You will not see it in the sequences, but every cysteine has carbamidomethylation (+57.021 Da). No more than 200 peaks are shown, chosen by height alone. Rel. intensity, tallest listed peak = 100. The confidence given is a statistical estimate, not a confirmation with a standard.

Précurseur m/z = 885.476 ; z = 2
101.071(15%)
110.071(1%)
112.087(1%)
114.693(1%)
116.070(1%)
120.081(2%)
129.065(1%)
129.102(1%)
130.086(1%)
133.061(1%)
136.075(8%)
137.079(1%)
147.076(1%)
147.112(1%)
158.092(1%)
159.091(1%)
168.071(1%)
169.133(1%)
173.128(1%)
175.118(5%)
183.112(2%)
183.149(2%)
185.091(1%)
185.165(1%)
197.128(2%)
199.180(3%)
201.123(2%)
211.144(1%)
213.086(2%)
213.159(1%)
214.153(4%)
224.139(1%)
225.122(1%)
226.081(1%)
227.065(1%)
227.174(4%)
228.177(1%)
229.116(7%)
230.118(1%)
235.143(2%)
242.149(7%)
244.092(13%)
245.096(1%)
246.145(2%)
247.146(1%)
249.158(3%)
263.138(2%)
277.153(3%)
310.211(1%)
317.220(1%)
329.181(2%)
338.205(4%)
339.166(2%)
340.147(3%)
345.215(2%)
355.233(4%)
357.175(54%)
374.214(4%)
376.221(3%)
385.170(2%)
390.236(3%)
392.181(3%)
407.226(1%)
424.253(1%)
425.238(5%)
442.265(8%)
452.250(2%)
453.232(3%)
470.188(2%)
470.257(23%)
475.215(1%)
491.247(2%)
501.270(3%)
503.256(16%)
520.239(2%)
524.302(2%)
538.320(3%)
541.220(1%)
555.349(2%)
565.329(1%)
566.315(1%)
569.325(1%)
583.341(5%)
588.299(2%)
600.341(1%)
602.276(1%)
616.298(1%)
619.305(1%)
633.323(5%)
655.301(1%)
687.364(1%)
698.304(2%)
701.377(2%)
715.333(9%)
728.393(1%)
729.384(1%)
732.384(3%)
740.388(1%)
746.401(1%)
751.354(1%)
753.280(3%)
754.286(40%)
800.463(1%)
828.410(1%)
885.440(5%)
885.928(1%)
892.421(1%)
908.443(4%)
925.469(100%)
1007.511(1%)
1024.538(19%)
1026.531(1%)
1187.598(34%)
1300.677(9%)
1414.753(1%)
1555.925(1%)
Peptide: LDQLIYVPLPDEQAR
Assignment confidence: almost certain
Formula: C80H128N20O25; Calculated monoisotopic mass: 1768.9359 Da; Bond coverage: 11 of 14; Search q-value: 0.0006; Precursor neutral mass: 1768.937 Da; Stretches of unproven order: L1-D2, P10-D11, Q13-A14
Fragment annotation:
y(8) 925.469
b(3) 357.175
y(10) 1187.598
b(4) 470.257
y(9) 1024.538
y(4) 503.256
imm Q 101.071
internal DQ 244.092
y(6) 715.333
y(11) 1300.677
a(4) 442.265
imm Y 136.075
b(2) 229.116
internal QL 242.149
y(1) 175.118
b(5) 583.341
internal QLI 355.233
y(3) 374.214
y(8)-NH3 908.443
internal QL-CO 214.153
internal LI 227.174
internal LI-CO 199.180
b(3)-NH3 340.147
internal LIY 390.236
internal IY 277.153
internal IY-CO 249.158
b(4)-NH3 453.232
internal IYV 376.221
internal YV-CO 235.143
internal YV 263.138
a(3) 329.181
y(6)-NH3 698.304
internal PD 213.086
internal VP 197.128
a(2) 201.123
b(3)-H2O 339.166
b(4)-H2O 452.250
internal PDEQ 470.188
internal PL-CO 183.149
a(5) 555.349
b(6) 746.401
b(6)-H2O 728.393
internal VPL 310.211
internal PL 211.144
y(1)-NH3 158.092
y(7) 828.410
internal PDEQA 541.220
b(5)-H2O 565.329
b(5)-NH3 566.315
b(2) iso1 230.118
internal LI iso1 228.177
internal DQ iso1 245.096
y(9)-NH3 1007.511
internal VP-CO 169.133
b(6)-NH3 729.384
imm R-NH3 112.087
internal PD-CO 185.091
imm Y iso1 137.079

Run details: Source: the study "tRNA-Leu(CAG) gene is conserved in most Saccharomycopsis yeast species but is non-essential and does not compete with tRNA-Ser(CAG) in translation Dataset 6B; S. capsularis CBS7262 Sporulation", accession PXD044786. The material is from Saccharomycopsis capsularis. Experimental condition: strain: CBS7262; material: cells; treatment: sporulation conditions; medium: YM agar; time: 24 days at 25°C. Peptides were generated by digestion with trypsin. Acquired on Q Exactive. The peak lists were processed by MaxQuant, which moves fragments of known charge to their 1+ m/z.